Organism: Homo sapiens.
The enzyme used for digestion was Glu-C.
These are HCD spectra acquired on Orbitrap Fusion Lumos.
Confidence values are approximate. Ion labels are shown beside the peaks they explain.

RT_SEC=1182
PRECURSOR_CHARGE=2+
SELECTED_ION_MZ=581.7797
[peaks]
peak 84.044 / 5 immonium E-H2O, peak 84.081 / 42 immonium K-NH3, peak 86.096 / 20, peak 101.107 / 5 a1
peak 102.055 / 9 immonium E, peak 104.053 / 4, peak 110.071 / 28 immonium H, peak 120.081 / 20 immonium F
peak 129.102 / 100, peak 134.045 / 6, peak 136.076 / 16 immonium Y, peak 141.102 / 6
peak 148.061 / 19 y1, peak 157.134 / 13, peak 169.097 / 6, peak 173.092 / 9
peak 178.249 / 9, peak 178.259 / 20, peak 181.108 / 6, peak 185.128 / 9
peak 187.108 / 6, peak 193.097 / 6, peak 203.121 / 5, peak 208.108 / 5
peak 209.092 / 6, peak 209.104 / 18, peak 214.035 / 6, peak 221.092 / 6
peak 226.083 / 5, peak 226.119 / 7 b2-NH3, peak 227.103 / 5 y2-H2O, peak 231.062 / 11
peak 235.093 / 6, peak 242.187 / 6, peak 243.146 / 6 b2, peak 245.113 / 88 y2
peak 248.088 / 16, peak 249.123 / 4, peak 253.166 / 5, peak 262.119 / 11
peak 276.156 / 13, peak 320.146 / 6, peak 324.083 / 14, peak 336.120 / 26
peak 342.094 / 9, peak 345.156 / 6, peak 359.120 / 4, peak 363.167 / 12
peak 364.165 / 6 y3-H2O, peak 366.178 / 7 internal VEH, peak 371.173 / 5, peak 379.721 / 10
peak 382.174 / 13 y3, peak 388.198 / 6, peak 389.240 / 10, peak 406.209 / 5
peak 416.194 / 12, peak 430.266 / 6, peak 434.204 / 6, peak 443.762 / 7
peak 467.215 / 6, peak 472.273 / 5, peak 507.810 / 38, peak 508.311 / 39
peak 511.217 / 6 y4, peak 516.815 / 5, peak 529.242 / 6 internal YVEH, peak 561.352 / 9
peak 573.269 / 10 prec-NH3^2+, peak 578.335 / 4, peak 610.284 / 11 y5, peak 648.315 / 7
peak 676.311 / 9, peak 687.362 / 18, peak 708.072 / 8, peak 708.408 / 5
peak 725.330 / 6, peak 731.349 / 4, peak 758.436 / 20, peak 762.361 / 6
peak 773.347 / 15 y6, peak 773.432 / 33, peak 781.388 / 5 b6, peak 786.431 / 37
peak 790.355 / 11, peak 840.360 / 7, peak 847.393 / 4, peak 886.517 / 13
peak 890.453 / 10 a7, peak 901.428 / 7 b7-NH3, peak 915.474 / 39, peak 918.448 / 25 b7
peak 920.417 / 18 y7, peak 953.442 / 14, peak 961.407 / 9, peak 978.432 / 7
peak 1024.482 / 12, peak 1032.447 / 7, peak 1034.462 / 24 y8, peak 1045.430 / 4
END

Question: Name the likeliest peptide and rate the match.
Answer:
1. KNFYVEHPE - 99%